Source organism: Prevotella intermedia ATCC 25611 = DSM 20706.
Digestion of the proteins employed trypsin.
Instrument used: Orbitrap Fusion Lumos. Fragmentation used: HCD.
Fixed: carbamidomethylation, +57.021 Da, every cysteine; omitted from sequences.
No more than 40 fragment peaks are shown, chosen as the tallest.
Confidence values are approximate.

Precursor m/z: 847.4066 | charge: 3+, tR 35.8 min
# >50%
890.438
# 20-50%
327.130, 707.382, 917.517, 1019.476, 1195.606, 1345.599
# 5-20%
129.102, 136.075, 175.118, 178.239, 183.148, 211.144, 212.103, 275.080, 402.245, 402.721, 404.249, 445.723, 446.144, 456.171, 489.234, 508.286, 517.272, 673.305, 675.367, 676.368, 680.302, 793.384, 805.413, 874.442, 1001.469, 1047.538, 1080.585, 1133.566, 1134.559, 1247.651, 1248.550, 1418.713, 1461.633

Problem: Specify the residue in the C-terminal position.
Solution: R = arginine.

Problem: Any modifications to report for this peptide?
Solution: Yes. Modification(s): dioxidation on M17.

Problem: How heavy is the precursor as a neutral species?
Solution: 2539.198 Da, the result of (m/z minus 1.00728) times 3.

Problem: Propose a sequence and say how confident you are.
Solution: KHEIQAPIYDPNDEPLM[Dioxidation]DNIR
Certainty: highly likely

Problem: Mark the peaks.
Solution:
136.075 → imm(Y)
175.118 → y1
183.148 → internal-PI-CO
211.144 → internal-PI
212.103 → internal-PN
327.130 → internal-DPN
402.245 → y3
402.721 → b7(2+)
445.723 → y7(2+)
456.171 → internal-PNDE
489.234 → internal-PIYD
508.286 → b4
517.272 → y4
673.305 → y11(2+)
680.302 → y5
707.382 → b6
793.384 → y6
890.438 → y7
917.517 → b8
1001.469 → y8-H2O
1019.476 → y8
1080.585 → b9
1195.606 → b10
1248.550 → y10
1345.599 → y11

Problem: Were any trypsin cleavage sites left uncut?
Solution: Count: 1. Location: after K1.

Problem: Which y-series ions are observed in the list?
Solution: y1, y3, y4, y5, y6, y7, y8, y10 and y11.